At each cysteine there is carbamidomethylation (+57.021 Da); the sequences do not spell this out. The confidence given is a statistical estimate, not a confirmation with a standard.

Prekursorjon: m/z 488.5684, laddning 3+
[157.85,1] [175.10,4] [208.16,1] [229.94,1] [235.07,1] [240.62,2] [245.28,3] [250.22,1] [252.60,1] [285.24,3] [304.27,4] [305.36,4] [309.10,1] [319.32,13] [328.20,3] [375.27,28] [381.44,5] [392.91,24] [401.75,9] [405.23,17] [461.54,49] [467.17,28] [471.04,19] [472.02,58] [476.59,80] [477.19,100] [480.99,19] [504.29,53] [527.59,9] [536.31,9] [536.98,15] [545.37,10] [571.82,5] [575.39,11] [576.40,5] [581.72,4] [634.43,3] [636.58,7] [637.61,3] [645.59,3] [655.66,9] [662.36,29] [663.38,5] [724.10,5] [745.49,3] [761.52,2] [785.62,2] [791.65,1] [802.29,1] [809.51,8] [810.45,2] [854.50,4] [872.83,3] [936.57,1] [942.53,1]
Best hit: QRQLEM(ox)SAEAER (confidence 99%)
Formula: C57H98N20O23S | From protein: Plectin (PLEC, Q15149) | Location: 2510-2521
Marked peaks: 175.10 y1 | 285.24 b2 | 304.27 y2 | 328.20 b5(2+) | 375.27 y3 | 392.91 b6-H2O(2+) | 401.75 b6(2+) | 405.23 y7(2+) | 472.02 b8-H2O(2+) | 480.99 b8(2+) | 504.29 y4 | 536.31 b9-H2O(2+) | 545.37 b9(2+) | 571.82 b10-H2O(2+) | 575.39 y5 | 576.40 y5 13C | 645.59 b11(2+) | 662.36 y6 | 663.38 y6 13C | 809.51 y7 | 810.45 y7 13C

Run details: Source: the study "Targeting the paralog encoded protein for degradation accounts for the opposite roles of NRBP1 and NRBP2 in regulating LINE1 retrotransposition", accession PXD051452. The sample derives from Homo sapiens. Conditions of this sample: strain: MCF-7; material: cells; extract: immunoprecipitate, in-gel trypsin digest. Protease: trypsin. Fragment masses are of low resolution, good to about 0.5 m/z.